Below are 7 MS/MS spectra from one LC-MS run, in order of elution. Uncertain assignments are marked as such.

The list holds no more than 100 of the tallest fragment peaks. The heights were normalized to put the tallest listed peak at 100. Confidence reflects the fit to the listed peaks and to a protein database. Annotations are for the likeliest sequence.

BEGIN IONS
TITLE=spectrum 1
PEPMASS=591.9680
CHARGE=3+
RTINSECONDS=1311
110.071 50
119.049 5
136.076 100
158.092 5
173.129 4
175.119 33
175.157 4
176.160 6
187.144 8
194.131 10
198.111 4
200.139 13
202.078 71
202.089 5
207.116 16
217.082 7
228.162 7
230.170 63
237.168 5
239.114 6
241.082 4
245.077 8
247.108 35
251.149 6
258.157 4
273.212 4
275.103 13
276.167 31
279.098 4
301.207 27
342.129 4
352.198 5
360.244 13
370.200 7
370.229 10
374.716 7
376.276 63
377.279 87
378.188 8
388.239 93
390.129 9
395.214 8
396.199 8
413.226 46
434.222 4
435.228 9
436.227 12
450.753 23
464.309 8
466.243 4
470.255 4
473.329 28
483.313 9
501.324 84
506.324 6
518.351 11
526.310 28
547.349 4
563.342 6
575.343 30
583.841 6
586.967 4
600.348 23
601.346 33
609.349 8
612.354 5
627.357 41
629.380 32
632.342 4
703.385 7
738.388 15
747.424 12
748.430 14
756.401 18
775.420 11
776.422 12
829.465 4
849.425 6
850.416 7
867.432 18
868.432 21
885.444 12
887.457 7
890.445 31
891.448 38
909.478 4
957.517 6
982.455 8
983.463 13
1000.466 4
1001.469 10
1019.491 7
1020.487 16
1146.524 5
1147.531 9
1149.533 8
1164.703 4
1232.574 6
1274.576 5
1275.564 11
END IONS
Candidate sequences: not identified

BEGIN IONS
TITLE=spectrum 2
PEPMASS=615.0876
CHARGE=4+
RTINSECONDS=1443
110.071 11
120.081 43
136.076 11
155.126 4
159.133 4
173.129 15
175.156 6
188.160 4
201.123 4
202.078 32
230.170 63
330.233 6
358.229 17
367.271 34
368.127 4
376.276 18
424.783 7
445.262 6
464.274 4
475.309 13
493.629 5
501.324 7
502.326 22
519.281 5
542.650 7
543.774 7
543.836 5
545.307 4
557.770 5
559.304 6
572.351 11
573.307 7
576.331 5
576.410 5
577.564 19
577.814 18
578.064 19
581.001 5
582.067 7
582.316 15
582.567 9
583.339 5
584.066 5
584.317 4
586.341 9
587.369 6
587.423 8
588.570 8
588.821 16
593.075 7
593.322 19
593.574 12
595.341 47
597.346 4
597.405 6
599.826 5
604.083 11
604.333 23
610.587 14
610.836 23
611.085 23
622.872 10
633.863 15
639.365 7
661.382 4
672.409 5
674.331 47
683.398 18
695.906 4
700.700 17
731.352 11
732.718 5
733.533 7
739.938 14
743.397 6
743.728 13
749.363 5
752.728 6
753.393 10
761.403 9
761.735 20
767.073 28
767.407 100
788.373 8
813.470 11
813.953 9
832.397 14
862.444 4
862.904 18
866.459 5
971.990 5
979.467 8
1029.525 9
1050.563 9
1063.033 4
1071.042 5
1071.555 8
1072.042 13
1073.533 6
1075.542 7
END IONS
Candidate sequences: unknown

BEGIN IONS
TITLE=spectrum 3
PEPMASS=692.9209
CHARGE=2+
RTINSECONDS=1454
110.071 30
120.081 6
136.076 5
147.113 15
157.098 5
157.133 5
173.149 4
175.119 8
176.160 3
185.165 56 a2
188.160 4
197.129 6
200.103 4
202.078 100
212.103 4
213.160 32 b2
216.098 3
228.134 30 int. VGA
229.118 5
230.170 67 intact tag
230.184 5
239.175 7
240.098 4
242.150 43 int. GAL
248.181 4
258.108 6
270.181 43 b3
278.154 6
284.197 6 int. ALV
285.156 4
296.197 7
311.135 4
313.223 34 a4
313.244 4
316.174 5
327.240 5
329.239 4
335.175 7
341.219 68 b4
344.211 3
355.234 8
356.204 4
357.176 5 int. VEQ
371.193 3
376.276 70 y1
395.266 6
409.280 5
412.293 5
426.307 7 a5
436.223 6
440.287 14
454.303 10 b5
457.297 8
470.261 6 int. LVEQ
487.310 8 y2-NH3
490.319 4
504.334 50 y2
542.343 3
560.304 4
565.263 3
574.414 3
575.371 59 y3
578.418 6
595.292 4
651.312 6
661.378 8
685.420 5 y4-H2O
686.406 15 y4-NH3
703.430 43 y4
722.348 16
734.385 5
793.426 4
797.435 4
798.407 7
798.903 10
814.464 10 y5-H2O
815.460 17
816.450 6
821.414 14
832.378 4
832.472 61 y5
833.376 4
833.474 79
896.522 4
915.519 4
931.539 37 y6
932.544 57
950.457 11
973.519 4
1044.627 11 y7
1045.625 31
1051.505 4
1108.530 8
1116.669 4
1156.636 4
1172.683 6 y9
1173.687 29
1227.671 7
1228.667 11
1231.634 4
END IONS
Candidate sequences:
1. IVGALVEQAQK[TMT6plex] - 0.99
Monoisotopic mass: 1383.8289 Da
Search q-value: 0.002

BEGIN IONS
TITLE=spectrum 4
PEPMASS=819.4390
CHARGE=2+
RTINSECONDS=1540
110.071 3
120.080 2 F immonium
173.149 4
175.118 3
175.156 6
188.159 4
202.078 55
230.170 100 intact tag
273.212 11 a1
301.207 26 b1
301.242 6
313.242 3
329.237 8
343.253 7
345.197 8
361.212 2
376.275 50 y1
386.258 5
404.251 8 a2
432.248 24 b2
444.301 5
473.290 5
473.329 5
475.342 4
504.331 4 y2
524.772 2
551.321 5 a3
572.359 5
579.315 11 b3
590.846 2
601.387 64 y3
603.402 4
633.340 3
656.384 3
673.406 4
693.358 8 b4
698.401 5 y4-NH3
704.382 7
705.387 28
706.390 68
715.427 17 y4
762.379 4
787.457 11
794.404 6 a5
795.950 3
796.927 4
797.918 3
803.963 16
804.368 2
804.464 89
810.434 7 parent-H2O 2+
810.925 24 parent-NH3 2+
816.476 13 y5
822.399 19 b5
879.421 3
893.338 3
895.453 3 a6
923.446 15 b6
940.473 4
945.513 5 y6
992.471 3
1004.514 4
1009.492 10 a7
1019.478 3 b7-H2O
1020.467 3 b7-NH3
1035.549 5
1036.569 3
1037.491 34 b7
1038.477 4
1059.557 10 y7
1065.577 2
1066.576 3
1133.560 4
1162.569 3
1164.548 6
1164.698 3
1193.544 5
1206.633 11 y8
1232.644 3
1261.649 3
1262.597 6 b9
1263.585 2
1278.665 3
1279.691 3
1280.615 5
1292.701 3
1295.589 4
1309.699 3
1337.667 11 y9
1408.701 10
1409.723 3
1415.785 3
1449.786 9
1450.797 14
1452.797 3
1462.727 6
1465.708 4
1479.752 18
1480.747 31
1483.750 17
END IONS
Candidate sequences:
1. [TMT6plex]-AMFNETNPQK[TMT6plex] - 0.99
Monoisotopic mass: 1636.8649 Da
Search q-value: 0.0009

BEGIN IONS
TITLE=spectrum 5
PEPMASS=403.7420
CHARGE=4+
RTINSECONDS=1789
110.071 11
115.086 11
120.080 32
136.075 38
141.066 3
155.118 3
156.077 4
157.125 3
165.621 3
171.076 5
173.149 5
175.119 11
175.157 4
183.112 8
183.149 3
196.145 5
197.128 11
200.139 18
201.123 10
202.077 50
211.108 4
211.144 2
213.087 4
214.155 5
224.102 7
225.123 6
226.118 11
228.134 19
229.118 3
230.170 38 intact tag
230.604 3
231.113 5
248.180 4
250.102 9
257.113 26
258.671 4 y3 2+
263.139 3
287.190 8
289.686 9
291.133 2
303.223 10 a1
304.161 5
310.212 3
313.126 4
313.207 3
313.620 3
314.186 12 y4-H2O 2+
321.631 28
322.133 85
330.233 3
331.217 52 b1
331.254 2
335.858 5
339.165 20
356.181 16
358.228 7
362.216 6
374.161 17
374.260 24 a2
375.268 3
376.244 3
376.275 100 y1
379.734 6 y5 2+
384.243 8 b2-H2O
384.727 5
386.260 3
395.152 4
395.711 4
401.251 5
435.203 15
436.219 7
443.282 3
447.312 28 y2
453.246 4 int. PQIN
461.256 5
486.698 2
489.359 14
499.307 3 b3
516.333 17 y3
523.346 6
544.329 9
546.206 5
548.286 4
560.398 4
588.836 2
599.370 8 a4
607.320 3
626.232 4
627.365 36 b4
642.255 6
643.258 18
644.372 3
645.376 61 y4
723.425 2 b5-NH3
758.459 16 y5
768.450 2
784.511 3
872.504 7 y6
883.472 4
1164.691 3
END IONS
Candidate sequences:
1. [TMT6plex]-TAPQINLES[Dehydrated]AK[TMT6plex] - 0.90
Monoisotopic mass: 1610.9398 Da
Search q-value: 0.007

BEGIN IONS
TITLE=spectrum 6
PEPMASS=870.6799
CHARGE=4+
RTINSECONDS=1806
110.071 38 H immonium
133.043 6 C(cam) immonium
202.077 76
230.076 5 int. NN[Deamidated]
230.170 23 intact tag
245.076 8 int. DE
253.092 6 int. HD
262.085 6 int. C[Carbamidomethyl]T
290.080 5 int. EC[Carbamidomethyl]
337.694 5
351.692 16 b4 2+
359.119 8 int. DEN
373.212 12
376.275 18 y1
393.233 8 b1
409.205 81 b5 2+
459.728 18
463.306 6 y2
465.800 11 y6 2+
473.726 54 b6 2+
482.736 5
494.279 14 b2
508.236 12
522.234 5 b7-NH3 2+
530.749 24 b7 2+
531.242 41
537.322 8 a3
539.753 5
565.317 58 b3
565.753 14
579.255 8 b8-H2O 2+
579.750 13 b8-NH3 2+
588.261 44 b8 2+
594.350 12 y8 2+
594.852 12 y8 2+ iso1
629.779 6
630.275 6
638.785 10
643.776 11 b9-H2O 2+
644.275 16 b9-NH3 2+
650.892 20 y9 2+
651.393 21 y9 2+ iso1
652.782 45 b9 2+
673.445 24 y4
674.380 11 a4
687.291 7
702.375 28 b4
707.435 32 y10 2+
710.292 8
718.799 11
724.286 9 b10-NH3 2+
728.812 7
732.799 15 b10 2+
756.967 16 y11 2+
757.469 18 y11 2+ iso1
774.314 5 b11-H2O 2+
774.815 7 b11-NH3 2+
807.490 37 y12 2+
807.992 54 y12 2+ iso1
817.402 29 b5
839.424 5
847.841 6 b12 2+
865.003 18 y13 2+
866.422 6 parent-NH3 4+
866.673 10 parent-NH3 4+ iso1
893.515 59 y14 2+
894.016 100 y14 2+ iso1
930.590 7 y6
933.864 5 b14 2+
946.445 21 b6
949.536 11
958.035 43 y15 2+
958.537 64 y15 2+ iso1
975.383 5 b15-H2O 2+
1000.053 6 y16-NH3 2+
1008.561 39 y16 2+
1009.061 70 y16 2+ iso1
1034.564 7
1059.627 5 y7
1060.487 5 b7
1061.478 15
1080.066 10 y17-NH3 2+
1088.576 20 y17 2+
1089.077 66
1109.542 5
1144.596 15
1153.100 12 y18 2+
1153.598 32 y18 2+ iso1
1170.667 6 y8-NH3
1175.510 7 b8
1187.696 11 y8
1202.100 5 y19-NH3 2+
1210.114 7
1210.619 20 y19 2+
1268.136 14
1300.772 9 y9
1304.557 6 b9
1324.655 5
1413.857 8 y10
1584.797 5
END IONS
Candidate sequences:
1. [TMT6plex]-YTAHDENN[Deamidated]EC[Carbamidomethyl]TEGDTVLIQETRPLSK[TMT6plex] - 0.70
2. [TMT6plex]-YTAHDEN[Deamidated]NEC[Carbamidomethyl]TEGDTVLIQETRPLSK[TMT6plex] - 0.30
Same sequence; the site is what is uncertain.

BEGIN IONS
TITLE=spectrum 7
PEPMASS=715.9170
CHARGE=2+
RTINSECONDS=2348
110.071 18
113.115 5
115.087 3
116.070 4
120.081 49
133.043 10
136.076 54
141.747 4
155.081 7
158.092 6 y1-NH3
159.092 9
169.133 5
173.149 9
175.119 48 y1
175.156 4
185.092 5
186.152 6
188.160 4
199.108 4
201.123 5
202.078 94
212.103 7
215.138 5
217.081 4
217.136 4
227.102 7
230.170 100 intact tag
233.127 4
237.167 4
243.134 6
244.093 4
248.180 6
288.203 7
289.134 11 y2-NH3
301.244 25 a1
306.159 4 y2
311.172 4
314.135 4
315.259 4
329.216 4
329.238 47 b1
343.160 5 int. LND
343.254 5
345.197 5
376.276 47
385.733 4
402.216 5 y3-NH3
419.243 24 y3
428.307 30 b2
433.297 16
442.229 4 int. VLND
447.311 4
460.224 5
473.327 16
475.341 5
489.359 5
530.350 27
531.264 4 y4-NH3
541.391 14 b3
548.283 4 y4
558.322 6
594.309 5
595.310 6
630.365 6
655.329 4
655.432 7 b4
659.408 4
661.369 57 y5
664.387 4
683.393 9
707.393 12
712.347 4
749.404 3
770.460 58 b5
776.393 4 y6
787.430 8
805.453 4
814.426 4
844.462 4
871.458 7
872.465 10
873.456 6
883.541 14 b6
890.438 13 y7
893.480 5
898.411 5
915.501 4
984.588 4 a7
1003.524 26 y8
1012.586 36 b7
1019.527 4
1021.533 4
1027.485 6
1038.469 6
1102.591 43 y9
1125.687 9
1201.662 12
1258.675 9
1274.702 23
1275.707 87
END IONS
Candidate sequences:
1. [TMT6plex]-VVLNDIELMR - 0.99
Monoisotopic mass: 1429.8166 Da
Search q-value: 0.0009

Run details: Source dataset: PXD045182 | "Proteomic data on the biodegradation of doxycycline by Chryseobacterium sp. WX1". Material from Chryseobacterium sp. P567 was analysed. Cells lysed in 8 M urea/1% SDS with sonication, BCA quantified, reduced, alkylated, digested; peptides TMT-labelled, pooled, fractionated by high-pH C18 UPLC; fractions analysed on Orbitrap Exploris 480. Proteolytic enzyme: trypsin. Precursors were fragmented using HCD; instrument: Orbitrap Exploris 480.